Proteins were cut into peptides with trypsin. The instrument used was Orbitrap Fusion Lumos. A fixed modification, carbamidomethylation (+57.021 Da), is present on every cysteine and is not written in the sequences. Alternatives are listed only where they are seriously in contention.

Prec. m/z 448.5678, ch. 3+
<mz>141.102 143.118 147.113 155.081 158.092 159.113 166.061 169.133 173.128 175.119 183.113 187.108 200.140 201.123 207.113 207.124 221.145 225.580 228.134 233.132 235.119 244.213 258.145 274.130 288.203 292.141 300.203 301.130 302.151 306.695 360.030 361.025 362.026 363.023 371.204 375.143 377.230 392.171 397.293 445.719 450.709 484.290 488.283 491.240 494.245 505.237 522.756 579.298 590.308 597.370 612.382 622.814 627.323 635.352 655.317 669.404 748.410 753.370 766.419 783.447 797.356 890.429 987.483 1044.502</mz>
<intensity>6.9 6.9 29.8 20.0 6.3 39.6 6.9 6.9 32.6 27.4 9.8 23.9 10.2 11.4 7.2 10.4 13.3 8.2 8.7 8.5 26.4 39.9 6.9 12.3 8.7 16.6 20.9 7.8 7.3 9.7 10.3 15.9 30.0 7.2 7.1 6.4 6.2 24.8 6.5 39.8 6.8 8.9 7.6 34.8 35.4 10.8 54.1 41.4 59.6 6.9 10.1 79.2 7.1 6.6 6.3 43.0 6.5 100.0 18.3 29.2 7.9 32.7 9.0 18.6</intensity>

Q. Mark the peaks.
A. internal GP (155.081); y1-NH3 (158.092); a2 (159.113); internal SL-CO (173.128); y1 (175.119); internal SL-H2O (183.113); b2 (187.108); internal SL (201.123); internal PH-CO (207.124); internal PH (235.119); internal SLG (258.145); internal GPH (292.141); internal HY (301.130); y3-NH3 (375.143); y3 (392.171); y7^2 (445.719); y4 (491.240); y8^2 (494.245); y9^2 (522.756); y10^2 (579.298); y5 (590.308); y11^2 (622.814); y6 (753.370); y7 (890.429); y8 (987.483); y9 (1044.502)

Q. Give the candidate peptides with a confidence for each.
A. {"VSLGPHYVVGCR": "99%"}

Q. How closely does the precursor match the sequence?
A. The m/z should be 448.5678 in theory, so the error is 0.0 ppm.

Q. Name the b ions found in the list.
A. b2.

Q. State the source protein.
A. 26S protease regulatory subunit, putative (EHI_194570, C4LZW8), residues 75 to 86 (other genes whose proteins hold it: 1).

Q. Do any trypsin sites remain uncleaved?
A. Missed cleavages: none.